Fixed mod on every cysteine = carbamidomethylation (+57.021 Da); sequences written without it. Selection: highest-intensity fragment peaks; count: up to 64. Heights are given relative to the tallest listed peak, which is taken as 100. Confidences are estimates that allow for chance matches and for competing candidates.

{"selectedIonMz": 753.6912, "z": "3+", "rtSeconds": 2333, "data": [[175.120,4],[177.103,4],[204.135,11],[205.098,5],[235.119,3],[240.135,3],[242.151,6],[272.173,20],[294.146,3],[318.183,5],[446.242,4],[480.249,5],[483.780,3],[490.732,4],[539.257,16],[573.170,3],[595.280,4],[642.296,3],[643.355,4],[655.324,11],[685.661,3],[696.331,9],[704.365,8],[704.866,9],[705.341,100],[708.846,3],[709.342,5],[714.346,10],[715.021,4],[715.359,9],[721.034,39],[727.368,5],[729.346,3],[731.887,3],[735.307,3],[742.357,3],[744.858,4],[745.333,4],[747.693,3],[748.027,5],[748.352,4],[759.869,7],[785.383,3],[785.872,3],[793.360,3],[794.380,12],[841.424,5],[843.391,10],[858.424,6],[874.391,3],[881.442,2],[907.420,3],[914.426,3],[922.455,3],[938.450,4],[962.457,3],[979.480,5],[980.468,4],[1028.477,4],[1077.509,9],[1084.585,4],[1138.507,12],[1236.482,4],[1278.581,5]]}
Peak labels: 204.14: y(2) | 480.25: y(4) | 595.28: y(5) | 696.33: y(6) | 843.39: y(7) | 980.47: y(8) | 490.73: y(8)++ | 1077.51: y(9) | 539.26: y(9)++ | 759.87: y(13)++ | 907.42: y(15)++ | 685.66: y(17)+++ | 205.10: b(2) | 318.18: b(3) | 446.24: b(4) | 708.85: b(12)++ | 1028.48: b(17)++ | 962.46: y(8)-H2O | 794.38: y(14)-H3PO4++ | 858.42: y(15)-H3PO4++ | 922.46: y(16)-H3PO4++ | 643.36: b(6)-H3PO4 | 1084.59: b(10)-H3PO4 | 841.42: b(15)-H3PO4++ | 979.48: b(17)-H3PO4++ | 177.10: a(2) | 721.03: parent-H3PO4+++ | 747.69: parent-H2O+++ | 748.03: parent-NH3+++ | 745.33: internal-PHFTDF
ID: GFLQKS(+79.97)PSKEPHFTDFEGK 0.98
PTMs: phosphorylation on S6 | Theoretical neutral mass: 2258.0409 Da | Error: +4.8 ppm | Bond coverage: 11 of 18 | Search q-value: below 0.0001 | Protein match: Sodium-coupled neutral amino acid transporter 3 (Slc38a3, Q9DCP2) | Residues: 46-64 | Organism: Mus musculus | Measured neutral mass: 2258.052 Da | Residues whose order the peaks leave open: G1-F2, K5-S6, P7-E10, F16-E17, G18-K19

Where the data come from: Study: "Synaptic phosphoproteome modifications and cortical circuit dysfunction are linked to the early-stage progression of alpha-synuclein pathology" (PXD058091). Species: Mus musculus. Cortex homogenized in ammonium bicarbonate with inhibitors, acetone precipitated, reduced/alkylated (iodoethanol), barocycler trypsin digestion, C18 desalting, PolyMAC phosphopeptide enrichment; nanoLC C18 160-min gradient, Orbitrap Fusion Lumos DDA HCD. Conditions of this sample: strain: C57; material: sensorimotor cortex homogenate; treatment: alpha-synuclein preformed fibrils; time: 3 months post-injection; extract: phosphopeptide enrichment (PolyMAC). The sample was digested using trypsin. The instrument was Orbitrap Fusion Lumos, and the fragmentation method was HCD.